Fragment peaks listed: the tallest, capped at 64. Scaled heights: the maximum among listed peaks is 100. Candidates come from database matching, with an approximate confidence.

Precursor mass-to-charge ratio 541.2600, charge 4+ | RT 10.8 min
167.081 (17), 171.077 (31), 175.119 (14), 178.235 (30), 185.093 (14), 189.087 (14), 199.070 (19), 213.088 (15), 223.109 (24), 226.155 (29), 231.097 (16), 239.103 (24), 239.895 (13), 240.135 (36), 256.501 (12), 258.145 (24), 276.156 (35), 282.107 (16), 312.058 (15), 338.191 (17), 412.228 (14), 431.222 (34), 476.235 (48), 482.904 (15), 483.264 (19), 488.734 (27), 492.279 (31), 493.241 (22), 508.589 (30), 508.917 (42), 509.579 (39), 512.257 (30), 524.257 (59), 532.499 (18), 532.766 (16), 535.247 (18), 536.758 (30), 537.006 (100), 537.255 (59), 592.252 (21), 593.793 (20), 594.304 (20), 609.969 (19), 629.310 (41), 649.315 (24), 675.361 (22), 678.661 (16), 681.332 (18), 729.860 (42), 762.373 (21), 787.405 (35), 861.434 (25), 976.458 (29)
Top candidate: ESTEEKPKDAADGEAKAEEK
Match confidence: 90%
Could also be: n/a
Theoretical neutral mass: 2161.0023 Da | Error: +4.0 ppm | Intensity explained: 50% | Bond coverage: 9 of 19 | Protein match: Brain acid soluble protein 1 (Basp1, Q91XV3)
Labelled peaks: y2 276.156, y4 476.235, y6 675.361, y6 2+ 338.191, y8 861.434, y8 2+ 431.222, y9 976.458, y9 2+ 488.734, y10 2+ 524.257, y13 2+ 681.332, y14 2+ 729.860, y18 3+ 649.315, b11 2+ 593.793, y2-H2O 258.145, b2-H2O 199.070, a2 189.087, precursor-H2O 4+ 536.758, precursor-NH3 4+ 537.006, int(TE-H2O) 213.088, int(KP) 226.155, int(TE) 231.097, precursor-NH3 4+ iso1 537.255

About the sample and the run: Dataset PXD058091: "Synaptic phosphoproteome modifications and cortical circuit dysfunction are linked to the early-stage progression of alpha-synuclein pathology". Source organism: Mus musculus. Proteolysis was carried out with trypsin. Tandem mass spectra were obtained on Orbitrap Fusion Lumos by means of HCD fragmentation.